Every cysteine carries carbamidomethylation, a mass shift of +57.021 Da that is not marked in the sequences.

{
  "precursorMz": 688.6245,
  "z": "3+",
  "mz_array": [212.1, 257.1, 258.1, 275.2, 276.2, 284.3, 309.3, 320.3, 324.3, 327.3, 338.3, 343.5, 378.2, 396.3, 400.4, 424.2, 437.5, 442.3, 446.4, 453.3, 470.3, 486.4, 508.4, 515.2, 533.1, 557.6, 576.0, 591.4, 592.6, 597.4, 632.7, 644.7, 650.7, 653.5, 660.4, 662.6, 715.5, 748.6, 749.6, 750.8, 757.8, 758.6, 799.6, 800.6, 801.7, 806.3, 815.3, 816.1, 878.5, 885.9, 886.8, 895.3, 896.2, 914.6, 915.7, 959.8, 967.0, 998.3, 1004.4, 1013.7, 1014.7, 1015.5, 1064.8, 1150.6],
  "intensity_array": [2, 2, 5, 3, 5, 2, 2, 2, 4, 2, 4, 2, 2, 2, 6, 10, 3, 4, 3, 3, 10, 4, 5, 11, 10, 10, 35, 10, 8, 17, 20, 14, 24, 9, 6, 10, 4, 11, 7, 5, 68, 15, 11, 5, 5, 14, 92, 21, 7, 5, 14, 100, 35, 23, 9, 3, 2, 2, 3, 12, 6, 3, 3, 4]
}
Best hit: [+27.9949]-SCCDYSLHVDISEWHK
ID confidence: toss-up, 55%
Also possible: S[+27.9949]CCDYSLHVDISEWHK, long shot, 35%
The site of the modification is ambiguous.
Protein: Dihydropyrimidinase-related protein 2 (DPYSL2, Q16555); Location: 131-146; Neutral mass: 2062.852 Da
Fragment matches, taking the likeliest candidate:
258.1 b2-H2O
276.2 b2
284.3 y2
400.4 y6(2+)
453.3 y3-NH3
470.3 y3
576.0 b9(2+) or y9(2+)
597.4 y14(3+)
632.7 y10(2+)
650.7 y15(3+)
748.6 y12-H2O(2+)
757.8 y12(2+)
799.6 y6
800.6 y6 iso1
806.3 y13-H2O(2+)
815.3 y13(2+)
895.3 y14(2+)
914.6 y7
915.7 y7 iso1
959.8 b15(2+)
1013.7 y8
1014.7 y8 iso1

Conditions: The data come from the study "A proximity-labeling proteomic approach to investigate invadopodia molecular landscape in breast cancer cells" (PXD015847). The analysed material came from Homo sapiens. The peptides result from digestion with trypsin. The instrument was LTQ Orbitrap Velos. Expect fragment mass errors of up to 0.5 m/z.